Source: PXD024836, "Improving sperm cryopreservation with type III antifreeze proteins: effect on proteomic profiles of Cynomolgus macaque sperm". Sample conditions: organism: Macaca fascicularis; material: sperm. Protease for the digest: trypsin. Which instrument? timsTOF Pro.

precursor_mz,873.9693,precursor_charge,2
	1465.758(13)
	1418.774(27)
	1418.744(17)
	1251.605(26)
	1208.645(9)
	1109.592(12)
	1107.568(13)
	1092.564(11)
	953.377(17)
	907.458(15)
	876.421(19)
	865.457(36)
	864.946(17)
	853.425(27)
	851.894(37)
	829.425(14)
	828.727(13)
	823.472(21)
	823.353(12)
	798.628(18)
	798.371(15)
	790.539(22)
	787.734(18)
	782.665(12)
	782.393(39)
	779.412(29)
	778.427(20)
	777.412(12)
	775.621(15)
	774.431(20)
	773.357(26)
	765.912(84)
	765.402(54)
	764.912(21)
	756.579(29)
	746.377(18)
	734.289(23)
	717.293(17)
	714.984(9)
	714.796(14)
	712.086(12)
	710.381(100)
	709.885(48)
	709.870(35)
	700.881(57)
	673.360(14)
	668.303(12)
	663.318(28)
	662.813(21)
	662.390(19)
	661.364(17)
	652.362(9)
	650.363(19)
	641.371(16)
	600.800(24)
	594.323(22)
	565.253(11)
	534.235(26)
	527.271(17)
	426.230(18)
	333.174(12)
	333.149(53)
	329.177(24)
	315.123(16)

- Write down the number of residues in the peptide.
  It contains 15 residues.

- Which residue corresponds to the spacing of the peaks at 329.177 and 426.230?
  Measured gap 97.053 versus residue mass 97.053: a match to proline (P).

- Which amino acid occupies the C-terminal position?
  Arginine (R).

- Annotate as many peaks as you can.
  650.363 is y5, 779.412 is y6, 907.458 is y7, 1107.568 is y9, 1208.645 is y10, 661.364 is y11^2, 1418.774 is y12, 709.885 is y12^2, 329.177 is b3, 426.230 is b4, 652.362 is y11-H2O^2, 700.881 is y12-H2O^2, 764.912 is y13-H2O^2, 765.402 is y13-NH3^2, 710.381 is b7-NH3, 823.472 is b8-NH3, 865.457 is p-NH3^2

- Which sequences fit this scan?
  SIQPLTSLQEHQLPR
Estimated confidence: very strong